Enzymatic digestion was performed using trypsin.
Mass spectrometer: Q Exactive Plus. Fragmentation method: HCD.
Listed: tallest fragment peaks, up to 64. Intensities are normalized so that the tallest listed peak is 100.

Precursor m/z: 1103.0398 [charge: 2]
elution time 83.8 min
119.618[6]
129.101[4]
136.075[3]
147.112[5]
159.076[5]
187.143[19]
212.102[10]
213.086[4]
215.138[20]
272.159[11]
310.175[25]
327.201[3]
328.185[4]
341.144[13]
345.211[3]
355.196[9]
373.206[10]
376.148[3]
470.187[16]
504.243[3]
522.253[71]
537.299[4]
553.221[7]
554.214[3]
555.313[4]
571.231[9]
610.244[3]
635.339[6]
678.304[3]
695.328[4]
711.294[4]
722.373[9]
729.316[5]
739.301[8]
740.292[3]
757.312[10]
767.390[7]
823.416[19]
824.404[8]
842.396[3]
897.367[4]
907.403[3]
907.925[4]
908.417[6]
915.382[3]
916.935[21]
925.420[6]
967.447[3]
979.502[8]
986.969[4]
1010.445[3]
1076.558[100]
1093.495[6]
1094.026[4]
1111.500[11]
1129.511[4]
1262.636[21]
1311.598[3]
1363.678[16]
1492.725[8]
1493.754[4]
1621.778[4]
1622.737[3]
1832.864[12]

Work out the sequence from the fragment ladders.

The precursor m/z of 1103.0398 at charge 2+ translates to a neutral mass of 2204.065 Da.

From a start of water plus a proton (19.018), the y ions read from the C-terminal end:
y1 147.112: +128.094 = K
y2 310.175: +163.063 = Y
y4 522.253: +212.078 = a gap consistent with D + P
y5 635.339: +113.086 = L/I
y6 722.373: +87.034 = S
y7 823.416: +101.043 = T
y 979.502: +156.086 = a gap consistent with R, or G + V
y 1076.558: +97.056 = P
y 1262.636: +186.078 = W
y 1363.678: +101.042 = T
y 1492.725: +129.047 = E
y 1621.778: +129.053 = E
y 1832.864: +211.086 = a gap consistent with N + P
Subtracting the last y ion from MH+: 372.21 = an unassigned stretch

b ladder, read from the N-terminal end, beginning with a proton (1.007):
b2 215.138: +214.131 = a gap consistent with L/I + T
b3 272.159: +57.021 = G
b4 373.206: +101.047 = T
b 1129.511: +756.305 = an unassigned stretch

Putting the steps together: (214.131 Da)GT(211.086 Da)EETWP(156.086 Da)TSL(212.078 Da)YK. This is not a full sequence. Mass does not tell L from I, so L stands for either.

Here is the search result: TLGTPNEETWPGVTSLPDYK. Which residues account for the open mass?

TL accounts for the 214.131 gap (calc. 214.132).
PN accounts for the 211.086 gap (calc. 211.096).
GV accounts for the 156.086 gap (calc. 156.090).
PD accounts for the 212.078 gap (calc. 212.080).
The whole peptide comes to 2204.064 Da, against 2204.065 measured.

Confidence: very high
Peak labels: 129.101: y1-H2O, 136.075: immonium Y, 147.112: y1, 159.076: internal-GT, 187.143: a2, 212.102: internal-PN, 213.086: internal-PD, 215.138: b2, 272.159: b3, 310.175: y2, 341.144: internal-PNE, 345.211: a4, 355.196: b4-H2O, 373.206: b4, 376.148: internal-PDY, 470.187: internal-PNEE, 504.243: y4-H2O, 522.253: y4, 555.313: internal-PGVTSL, 571.231: internal-PNEET, 635.339: y5, 695.328: b7-H2O, 722.373: y6, 757.312: internal-PNEETW, 823.416: y7, 907.925: y16-H2O 2+, 908.417: y16-NH3 2+, 916.935: y16 2+, 925.420: b9-H2O, 979.502: y9, 986.969: y18-H2O 2+, 1076.558: y10, 1094.026: p-H2O 2+, 1111.500: b10-H2O, 1129.511: b10, 1262.636: y11, 1363.678: y12, 1492.725: y13, 1621.778: y14, 1832.864: y16